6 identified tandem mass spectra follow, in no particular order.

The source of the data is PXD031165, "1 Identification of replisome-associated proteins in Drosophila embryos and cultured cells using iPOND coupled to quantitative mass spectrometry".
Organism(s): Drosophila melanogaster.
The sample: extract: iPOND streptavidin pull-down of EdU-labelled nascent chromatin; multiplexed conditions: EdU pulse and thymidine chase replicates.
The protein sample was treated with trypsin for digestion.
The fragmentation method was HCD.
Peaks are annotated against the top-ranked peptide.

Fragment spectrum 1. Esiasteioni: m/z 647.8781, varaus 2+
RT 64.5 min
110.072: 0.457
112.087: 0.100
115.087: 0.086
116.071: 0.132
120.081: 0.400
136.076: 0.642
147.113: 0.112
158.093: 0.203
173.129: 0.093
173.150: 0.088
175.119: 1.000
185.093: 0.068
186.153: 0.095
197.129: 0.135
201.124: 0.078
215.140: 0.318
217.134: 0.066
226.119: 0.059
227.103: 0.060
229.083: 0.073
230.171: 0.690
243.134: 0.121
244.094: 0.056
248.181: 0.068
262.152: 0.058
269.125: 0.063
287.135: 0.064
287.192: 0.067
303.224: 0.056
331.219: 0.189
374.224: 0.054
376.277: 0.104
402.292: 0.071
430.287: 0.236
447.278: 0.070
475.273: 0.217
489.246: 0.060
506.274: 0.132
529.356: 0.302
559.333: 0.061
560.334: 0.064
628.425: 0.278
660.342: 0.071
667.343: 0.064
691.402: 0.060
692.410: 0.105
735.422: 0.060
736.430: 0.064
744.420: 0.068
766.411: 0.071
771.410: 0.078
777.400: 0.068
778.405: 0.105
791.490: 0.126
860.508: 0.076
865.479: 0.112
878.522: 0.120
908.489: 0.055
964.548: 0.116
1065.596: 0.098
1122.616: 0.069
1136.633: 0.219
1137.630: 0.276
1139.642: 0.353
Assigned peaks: 175.119: y1 +R, 667.343: y5, 766.411: y6 +V, 865.479: y7 +V, 964.548: y8 +V, 331.219: b1 +(tmt)-T, 430.287: b2 +V, 529.356: b3 +V, 628.425: b4 +V, 791.490: b5 +Y, 878.522: b6 +S, 158.093: y1-NH3, 287.135: y2-NH3, 860.508: b6-H2O, 303.224: a1, 402.292: a2, 112.087: immonium R-NH3, 136.076: immonium Y, 230.171: tag ion
Sequence: (tmt)-TVVVYSLER (90%)
Source protein: GM21396p (tex, Q8MSF3)
Taxon: Drosophila melanogaster
Order not fixed by the main ion series: L7-E8

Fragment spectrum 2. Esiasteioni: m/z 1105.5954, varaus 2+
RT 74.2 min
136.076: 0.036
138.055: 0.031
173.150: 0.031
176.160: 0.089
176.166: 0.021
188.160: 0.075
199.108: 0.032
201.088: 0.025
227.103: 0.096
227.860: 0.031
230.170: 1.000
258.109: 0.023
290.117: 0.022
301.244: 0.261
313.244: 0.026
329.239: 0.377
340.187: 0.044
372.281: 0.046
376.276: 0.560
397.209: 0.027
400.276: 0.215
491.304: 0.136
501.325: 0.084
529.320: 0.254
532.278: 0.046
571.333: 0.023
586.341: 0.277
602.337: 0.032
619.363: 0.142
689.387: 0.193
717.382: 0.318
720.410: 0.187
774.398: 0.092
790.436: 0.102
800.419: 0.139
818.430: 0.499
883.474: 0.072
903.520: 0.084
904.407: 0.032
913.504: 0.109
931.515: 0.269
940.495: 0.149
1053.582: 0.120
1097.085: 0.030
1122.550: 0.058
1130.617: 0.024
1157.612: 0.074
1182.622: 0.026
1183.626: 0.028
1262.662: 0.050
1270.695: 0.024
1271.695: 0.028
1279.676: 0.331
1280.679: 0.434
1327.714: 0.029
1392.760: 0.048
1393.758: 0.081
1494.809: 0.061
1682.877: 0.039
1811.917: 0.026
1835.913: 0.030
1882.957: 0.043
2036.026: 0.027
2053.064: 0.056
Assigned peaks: 376.276: y1 +K(tmt), 491.304: y2 +D, 619.363: y3 +Q, 720.410: y4 +T, 883.474: y5 +Y, 940.495: y6 +G, 1053.582: y7 +L, 1182.622: y8 +E, 1279.676: y9 +P, 1392.760: y10 +L, 329.239: b1 +(tmt)-V, 400.276: b2 +A, 529.320: b3 +E, 586.341: b4 +G, 717.382: b5 +M, 818.430: b6 +T, 931.515: b7 +L, 1157.612: b9 +PE, 1270.695: b10 +L, 1327.714: b11 +G, 602.337: y3-NH3, 800.419: b6-H2O, 913.504: b7-H2O, 301.244: a1, 372.281: a2, 501.325: a3, 689.387: a5, 790.436: a6, 903.520: a7, 1097.085: parent-NH3^2+, 199.108: internal PE-CO, 201.088: internal AE, 227.103: internal PE, 258.109: internal AEG, 290.117: internal GMT, 340.187: internal LPE, 397.209: internal PELG, 136.076: immonium Y, 230.170: tag ion, 1183.626: y8 M+1, 1271.695: b10 M+1, 1280.679: y9 M+1, 1393.758: y10 M+1
Sequence: (tmt)-VAEGMTLPELGYTQDK(tmt) (99%)
Source protein: Pyruvate carboxylase (Pcb, Q0E9E2)
Taxon: Drosophila melanogaster
Order not fixed by the main ion series: none

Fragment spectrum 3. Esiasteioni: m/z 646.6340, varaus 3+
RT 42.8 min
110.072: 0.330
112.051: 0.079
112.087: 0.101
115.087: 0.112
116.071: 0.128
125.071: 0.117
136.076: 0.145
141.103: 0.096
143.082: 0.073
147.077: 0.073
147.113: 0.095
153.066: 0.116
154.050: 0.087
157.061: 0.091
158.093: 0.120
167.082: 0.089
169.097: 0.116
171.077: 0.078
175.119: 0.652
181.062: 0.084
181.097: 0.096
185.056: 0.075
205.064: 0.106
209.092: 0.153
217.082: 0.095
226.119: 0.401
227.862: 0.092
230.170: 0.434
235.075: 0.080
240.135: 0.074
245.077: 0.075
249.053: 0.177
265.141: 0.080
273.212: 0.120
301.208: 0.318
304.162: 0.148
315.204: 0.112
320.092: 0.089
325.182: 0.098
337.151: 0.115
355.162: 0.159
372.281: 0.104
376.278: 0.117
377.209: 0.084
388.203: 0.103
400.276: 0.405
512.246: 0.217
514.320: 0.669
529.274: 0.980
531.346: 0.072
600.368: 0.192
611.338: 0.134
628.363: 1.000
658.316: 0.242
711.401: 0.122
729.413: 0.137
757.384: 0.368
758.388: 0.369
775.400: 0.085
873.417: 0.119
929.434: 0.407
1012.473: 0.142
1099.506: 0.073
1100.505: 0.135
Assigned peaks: 175.119: y1 +R, 304.162: y2 +E, 529.274: y4 +PQ, 265.141: y4^2+, 658.316: y5 +E, 757.384: y6 +V, 929.434: y8 +GD, 301.208: b1 +(tmt)-A, 400.276: b2 +V, 514.320: b3 +N, 628.363: b4 +N, 775.400: b5 +M(ox), 158.093: y1-NH3, 512.246: y4-NH3, 1012.473: y9-CH4SO, 1099.506: y10-CH4SO, 611.338: b4-NH3, 711.401: b5-CH4SO, 273.212: a1, 372.281: a2, 600.368: a4, 205.064: internal M(ox)G, 226.119: internal PQ, 235.075: internal M(ox)S, 320.092: internal M(ox)GD, 337.151: internal EPQ-H2O, 355.162: internal EPQ, 112.087: immonium R-NH3, 230.170: tag ion
Sequence: (tmt)-AVNNM(ox)SM(ox)GDVEPQER (99%)
Order not fixed by the main ion series: S6-M7, G8-D9, P12-Q13

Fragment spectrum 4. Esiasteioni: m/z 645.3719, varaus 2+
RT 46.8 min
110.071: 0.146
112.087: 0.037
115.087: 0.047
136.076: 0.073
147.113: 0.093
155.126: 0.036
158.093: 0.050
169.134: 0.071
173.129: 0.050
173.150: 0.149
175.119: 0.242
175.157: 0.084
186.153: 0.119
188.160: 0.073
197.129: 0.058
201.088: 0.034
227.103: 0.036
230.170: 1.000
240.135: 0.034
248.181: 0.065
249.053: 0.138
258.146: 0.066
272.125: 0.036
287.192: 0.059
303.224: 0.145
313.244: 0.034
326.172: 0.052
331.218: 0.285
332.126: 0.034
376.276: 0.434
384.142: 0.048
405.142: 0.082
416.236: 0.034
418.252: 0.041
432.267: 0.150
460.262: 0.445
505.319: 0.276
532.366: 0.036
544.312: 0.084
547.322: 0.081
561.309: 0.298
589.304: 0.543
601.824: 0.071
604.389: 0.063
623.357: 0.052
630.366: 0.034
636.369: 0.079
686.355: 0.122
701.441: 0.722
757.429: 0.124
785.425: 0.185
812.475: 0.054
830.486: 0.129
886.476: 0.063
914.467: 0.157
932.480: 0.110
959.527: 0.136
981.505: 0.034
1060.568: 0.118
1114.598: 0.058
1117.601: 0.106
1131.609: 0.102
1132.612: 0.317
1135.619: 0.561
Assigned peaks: 376.276: y1 +K(tmt), 505.319: y2 +E, 604.389: y3 +V, 701.441: y4 +P, 830.486: y5 +E, 959.527: y6 +E, 331.218: b1 +(tmt)-T, 460.262: b2 +E, 589.304: b3 +E, 686.355: b4 +P, 785.425: b5 +V, 914.467: b6 +E, 812.475: y5-H2O, 303.224: a1, 432.267: a2, 561.309: a3, 757.429: a5, 886.476: a6, 636.369: parent-H2O^2+, 169.134: internal PV-CO, 197.129: internal PV, 227.103: internal EP, 326.172: internal EPV, 230.170: tag ion
Sequence: (tmt)-TEEPVEK(tmt) (99%)
Source protein: SD06626p (Chro, Q8T9D1)
Taxon: Drosophila melanogaster
Order not fixed by the main ion series: none

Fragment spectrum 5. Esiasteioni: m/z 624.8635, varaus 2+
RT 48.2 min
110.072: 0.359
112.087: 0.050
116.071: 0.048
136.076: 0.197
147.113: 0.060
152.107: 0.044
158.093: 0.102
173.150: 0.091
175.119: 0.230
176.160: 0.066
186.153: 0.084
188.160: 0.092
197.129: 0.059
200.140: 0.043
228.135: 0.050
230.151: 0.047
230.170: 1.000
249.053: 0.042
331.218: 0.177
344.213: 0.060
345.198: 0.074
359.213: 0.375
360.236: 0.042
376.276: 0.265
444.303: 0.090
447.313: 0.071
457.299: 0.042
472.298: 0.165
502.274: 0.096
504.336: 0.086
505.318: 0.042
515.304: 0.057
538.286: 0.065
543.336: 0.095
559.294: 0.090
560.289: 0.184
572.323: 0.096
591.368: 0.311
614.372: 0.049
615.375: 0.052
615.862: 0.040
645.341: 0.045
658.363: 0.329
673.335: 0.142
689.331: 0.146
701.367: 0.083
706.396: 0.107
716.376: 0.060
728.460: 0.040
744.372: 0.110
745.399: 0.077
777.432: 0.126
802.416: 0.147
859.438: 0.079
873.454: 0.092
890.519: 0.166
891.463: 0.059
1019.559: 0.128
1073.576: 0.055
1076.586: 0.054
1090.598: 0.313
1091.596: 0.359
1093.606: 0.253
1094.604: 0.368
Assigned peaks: 376.276: y1 +K(tmt), 447.313: y2 +A, 504.336: y3 +G, 591.368: y4 +S, 706.396: y5 +D, 777.432: y6 +A, 890.519: y7 +L, 359.213: b1 +(tmt)-E, 472.298: b2 +L, 543.336: b3 +A, 658.363: b4 +D, 745.399: b5 +S, 802.416: b6 +G, 873.454: b7 +A, 331.218: a1, 444.303: a2, 615.862: parent-H2O^2+, 230.170: tag ion
Sequence: (tmt)-ELADSGAK(tmt) (99%)
Order not fixed by the main ion series: none

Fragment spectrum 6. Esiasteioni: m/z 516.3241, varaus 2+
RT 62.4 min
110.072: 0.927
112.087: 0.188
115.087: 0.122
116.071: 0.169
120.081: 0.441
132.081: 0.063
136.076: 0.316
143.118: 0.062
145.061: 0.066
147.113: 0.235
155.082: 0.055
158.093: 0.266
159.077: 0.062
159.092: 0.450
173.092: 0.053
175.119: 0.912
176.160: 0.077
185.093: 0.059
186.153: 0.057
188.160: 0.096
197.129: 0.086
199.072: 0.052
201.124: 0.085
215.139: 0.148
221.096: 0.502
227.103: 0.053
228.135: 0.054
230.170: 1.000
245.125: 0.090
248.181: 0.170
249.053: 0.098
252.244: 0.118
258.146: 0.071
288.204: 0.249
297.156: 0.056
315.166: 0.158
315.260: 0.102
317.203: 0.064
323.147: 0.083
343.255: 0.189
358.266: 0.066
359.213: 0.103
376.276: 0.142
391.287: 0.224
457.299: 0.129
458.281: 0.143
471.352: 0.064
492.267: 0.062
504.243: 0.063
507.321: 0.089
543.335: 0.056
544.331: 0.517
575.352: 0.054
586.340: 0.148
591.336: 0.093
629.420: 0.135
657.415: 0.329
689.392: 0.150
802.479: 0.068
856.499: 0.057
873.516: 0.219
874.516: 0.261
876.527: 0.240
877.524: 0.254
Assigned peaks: 175.119: y1 +R, 575.352: y5, 689.392: y6 +N, 343.255: b1 +(tmt)-I, 457.299: b2 +N, 544.331: b3 +S, 657.415: b4 +L, 158.093: y1-NH3, 245.125: y2-NH3, 315.260: a1, 629.420: a4, 507.321: parent-H2O^2+, 297.156: internal NSL-H2O, 315.166: internal NSL, 112.087: immonium R-NH3, 230.170: tag ion
Sequence: (tmt)-INSLISR (98%)
Source protein: LD08718p (Regnase-1, Q8T0D9)
Taxon: Drosophila melanogaster
Order not fixed by the main ion series: I5-S6